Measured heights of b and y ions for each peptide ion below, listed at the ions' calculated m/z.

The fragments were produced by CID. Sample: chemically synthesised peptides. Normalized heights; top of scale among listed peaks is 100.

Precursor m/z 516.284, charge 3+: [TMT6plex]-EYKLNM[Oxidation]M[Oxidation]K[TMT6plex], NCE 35
262.159 5 [y2^2]
335.677 35 [y3^2]
359.213 2 [b1]
376.276 100 [y1]
382.231 5 [b4^2]
392.698 33 [y4^2]
439.253 8 [b5^2]
449.240 17 [y5^2]
522.276 5 [b2]
523.311 23 [y2]
586.288 5 [b7^2]
594.820 2 [y7^2]
650.371 11 [b3]
670.347 15 [y3]
763.455 9 [b4]
784.389 6 [y4]
877.498 6 [b5]

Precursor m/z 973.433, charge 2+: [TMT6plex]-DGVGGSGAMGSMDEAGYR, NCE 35
345.197 35 [b1]
395.204 5 [y3]
402.219 18 [b2]
466.241 33 [y4]
501.287 23 [b3]
558.308 11 [b4]
595.283 100 [y5]
615.330 12 [b5]
702.362 14 [b6]
710.310 8 [y6]
759.383 18 [b7]
801.338 2 [y17^2]
830.421 36 [b8]
841.351 5 [y7]
928.383 15 [y8]
961.461 14 [b9]
985.404 23 [y9]
1018.482 14 [b10]
1105.515 11 [b11]
1116.445 21 [y10]
1187.482 11 [y11]
1236.555 9 [b12]
1244.503 17 [y12]
1331.536 11 [y13]
1351.582 95 [b13]
1388.557 14 [y14]
1445.578 47 [y15]
1480.625 26 [b14]
1544.647 6 [y16]
1551.662 9 [b15]
1601.668 50 [y17]
1608.683 6 [b16]
1771.746 9 [b17]

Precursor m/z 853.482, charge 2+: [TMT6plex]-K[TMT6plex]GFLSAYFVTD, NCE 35
496.321 6 [b5^2]
531.839 8 [b6^2]
587.428 1 [b1]
613.371 53 [b7^2]
644.293 1 [y5]
686.905 100 [b8^2]
715.330 1 [y6]
736.439 83 [b9^2]
786.963 36 [b10^2]
791.518 2 [b3]
904.602 3 [b4]
991.634 2 [b5]
1062.671 4 [b6]
1225.734 5 [b7]
1372.803 2 [b8]

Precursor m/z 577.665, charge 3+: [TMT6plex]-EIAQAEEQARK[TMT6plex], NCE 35
188.642 2 [y1^2]
266.692 1 [y2^2]
302.211 3 [y3^2]
359.213 21 [b1]
366.240 42 [y4^2]
376.276 27 [y1]
430.761 100 [y5^2]
472.297 16 [b2]
495.283 3 [y6^2]
530.801 8 [y7^2]
532.377 1 [y2]
543.334 20 [b3]
594.830 5 [y8^2]
603.414 1 [y3]
630.349 21 [y9^2]
671.393 28 [b4]
678.359 17 [b10^2]
686.891 95 [y10^2]
731.473 2 [y4]
742.430 27 [b5]
860.515 2 [y5]
871.472 38 [b6]
989.558 2 [y6]
1000.515 16 [b7]
1060.595 2 [y7]
1128.573 1 [b8]
1199.611 1 [b9]

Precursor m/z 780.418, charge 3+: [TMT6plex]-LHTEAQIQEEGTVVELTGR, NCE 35
232.140 5 [y2]
333.188 14 [y3]
343.254 5 [b1]
355.705 5 [b4^2]
387.229 2 [y7^2]
391.224 7 [b5^2]
446.272 24 [y4]
455.253 60 [b6^2]
480.313 7 [b2]
511.795 40 [b7^2]
575.315 71 [y5]
581.361 5 [b3]
640.346 79 [b9^2]
659.336 10 [y12^2]
674.383 74 [y6]
704.867 100 [b10^2]
710.403 10 [b4]
715.878 10 [y13^2]
733.378 40 [b11^2]
773.452 26 [y7]
783.902 2 [b12^2]
815.426 7 [y15^2]
833.436 40 [b13^2]
874.499 24 [y8]
882.970 57 [b14^2]
909.499 19 [b6]
931.521 48 [y9]
947.491 52 [b15^2]
1004.033 43 [b16^2]
1022.583 26 [b7]
1054.557 40 [b17^2]
1060.563 26 [y10]
1083.068 7 [b18^2]
1150.642 5 [b8]
1189.606 24 [y11]
1279.684 2 [b9]
1317.664 19 [y12]
1430.749 2 [y13]